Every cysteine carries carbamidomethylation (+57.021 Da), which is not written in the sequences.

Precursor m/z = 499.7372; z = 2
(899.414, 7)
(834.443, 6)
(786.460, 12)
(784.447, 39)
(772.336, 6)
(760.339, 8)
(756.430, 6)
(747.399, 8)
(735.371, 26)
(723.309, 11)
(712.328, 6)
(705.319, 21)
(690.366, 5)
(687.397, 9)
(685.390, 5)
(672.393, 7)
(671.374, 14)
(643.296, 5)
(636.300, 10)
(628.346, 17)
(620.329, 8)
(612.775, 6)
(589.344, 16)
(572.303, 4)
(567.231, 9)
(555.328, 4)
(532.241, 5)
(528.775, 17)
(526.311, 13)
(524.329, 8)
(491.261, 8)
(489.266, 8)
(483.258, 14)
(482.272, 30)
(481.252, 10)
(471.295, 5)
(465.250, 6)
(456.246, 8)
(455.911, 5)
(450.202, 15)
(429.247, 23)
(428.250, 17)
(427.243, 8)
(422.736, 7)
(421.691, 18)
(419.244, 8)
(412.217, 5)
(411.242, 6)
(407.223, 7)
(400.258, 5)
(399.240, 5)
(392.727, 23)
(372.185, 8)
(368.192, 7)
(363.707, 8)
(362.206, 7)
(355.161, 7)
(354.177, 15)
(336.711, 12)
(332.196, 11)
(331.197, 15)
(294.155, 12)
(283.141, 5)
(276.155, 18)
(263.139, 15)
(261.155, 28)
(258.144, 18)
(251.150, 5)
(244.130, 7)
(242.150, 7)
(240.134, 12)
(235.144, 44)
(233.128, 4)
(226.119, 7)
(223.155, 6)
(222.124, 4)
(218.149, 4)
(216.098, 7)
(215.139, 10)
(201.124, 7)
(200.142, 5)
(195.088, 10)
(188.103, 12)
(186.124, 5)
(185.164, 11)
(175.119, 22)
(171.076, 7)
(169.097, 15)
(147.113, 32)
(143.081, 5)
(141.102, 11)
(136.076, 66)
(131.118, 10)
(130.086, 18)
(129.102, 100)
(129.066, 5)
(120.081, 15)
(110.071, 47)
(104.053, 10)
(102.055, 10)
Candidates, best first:
- VGHWQDEK (0.80)
Precursor neutral mass: 997.460 Da
Marked peaks: Imm-E 102.055 | Imm-H 110.071 | a2 129.102 | y1-NH3 130.086 | y1 147.113 | y2-H2O 258.144 | y2 276.155 | b3 294.155 | y6²⁺ 421.691 | y7²⁺ 450.202 | internal HWQD 567.231 | y5 705.319

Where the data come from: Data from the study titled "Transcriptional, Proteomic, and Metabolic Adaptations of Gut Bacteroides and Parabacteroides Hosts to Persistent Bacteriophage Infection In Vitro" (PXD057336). Protein digestion was performed with trypsin. Precursors were fragmented using HCD; instrument: Orbitrap Exploris 480.